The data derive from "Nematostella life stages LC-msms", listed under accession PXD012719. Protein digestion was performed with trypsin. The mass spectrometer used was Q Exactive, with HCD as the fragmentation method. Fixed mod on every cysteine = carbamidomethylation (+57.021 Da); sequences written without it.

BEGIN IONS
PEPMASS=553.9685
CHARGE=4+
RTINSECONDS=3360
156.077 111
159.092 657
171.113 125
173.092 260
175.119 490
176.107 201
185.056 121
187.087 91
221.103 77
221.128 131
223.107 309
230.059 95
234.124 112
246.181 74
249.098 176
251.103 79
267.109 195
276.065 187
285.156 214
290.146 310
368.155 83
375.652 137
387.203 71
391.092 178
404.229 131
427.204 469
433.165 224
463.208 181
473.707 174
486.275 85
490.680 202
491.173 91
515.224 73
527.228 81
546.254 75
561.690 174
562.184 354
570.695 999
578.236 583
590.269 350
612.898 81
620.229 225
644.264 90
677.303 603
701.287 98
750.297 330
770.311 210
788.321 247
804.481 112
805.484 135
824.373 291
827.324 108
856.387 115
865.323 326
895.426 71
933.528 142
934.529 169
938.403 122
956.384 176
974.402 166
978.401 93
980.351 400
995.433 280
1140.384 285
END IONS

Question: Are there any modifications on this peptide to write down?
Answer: The answer is no.

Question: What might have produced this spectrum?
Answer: FTEHEGSWVCDDCYHDR
Est. probability: 0.99
Competing matches: n/a

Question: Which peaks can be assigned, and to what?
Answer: 175.119 = y1; 290.146 = y2; 427.204 = y3; 590.269 = y4; 750.297 = y5; 375.652 = y5++; 865.323 = y6; 433.165 = y6++; 980.351 = y7; 490.680 = y7++; 1140.384 = y8; 570.695 = y8++; 620.229 = y9++; 515.224 = b4; 644.264 = b5; 701.287 = b6; 788.321 = b7; 974.402 = b8; 561.690 = y8-H2O++; 562.184 = y8-NH3++; 770.311 = b7-H2O; 956.384 = b8-H2O; 221.128 = a2; 249.098 = EH-H2O internal; 267.109 = EH internal; 276.065 = CD internal; 368.155 = TEH internal; 391.092 = CDD internal; 159.092 = W immonium

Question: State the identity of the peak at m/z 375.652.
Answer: The ion y5++ gives the peak at m/z 375.652; it corresponds to the last 5 residues (CYHDR), charge 2+.

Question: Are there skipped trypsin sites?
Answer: No, none.